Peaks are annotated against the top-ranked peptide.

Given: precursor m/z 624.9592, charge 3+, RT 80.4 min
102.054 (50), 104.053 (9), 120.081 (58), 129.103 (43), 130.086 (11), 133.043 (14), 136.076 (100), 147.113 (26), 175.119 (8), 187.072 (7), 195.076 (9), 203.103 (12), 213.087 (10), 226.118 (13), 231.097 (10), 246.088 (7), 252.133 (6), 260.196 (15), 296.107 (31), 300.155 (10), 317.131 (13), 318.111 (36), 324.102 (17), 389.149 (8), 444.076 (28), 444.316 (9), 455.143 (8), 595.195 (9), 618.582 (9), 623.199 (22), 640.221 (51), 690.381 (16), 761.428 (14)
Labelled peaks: 147.113: y1, 260.196: y2, 444.316: y4, 690.381: y6, 761.428: y7, 324.102: b2, 455.143: b3, 640.221: b5, 129.103: y1-H2O, 130.086: y1-NH3, 623.199: b5-NH3, 133.043: a1, 296.107: a2, 187.072: internal-DA, 203.103: internal-ET-CO, 213.087: internal-ET-H2O, 231.097: internal-ET, 300.155: internal-DAL, 317.131: internal-MNA, 318.111: internal-AMD, 389.149: internal-AMDA, 102.054: Imm-E, 104.053: Imm-M, 136.076: Imm-Y
Interpretation: C(cam)YMNAIETEAMDALLK (99%)
Modifications: carbamidomethylation on C1
Elemental formula: C79H129N19O27S3
Theoretical neutral mass: 1871.8467 Da
Mass error: +4.8 ppm
Explained intensity: 79%
From protein: Uncharacterized protein (HMPREF9195_01905, A0AA87TEF7)
Residues: 187-202

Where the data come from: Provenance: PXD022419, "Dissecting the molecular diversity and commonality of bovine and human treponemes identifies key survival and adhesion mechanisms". Experimental condition: material: cell pellet. Digest: trypsin. What were the spectra measured on? Q Exactive.